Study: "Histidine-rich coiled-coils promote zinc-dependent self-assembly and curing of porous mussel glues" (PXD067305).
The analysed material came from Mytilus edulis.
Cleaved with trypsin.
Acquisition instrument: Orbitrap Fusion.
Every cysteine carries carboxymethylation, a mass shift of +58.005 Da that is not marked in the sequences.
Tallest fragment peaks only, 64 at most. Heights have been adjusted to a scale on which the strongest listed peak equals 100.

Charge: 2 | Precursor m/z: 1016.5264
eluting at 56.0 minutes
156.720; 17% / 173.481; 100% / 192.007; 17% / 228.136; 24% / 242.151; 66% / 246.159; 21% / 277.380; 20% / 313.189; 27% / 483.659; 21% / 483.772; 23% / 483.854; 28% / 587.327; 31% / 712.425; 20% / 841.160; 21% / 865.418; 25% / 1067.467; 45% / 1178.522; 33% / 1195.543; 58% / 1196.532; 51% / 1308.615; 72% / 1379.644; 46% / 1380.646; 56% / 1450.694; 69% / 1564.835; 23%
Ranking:
1. LQVQLAAIQSDYDNLNAR 0.99
Calculated mass: 2031.0385 Da
Explained intensity: 63%
Bonds covered: 9 of 17
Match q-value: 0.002
Organism: Mytilus edulis
Neutral mass: 2031.038 Da
Residues the ladder does not order: L1-Q2, V3-L5, S10-D11, Y12-D13, N14-N16, A17-R18
Ions assigned:
1308.62	y11
1450.69	y13
242.15	b2
1195.54	y10
1380.65	y12 isotope
1379.64	y12
1067.47	y9
1178.52	y10-17
587.33	y5
313.19	QLA internal
865.42	y7
228.14	QV internal
246.16	y2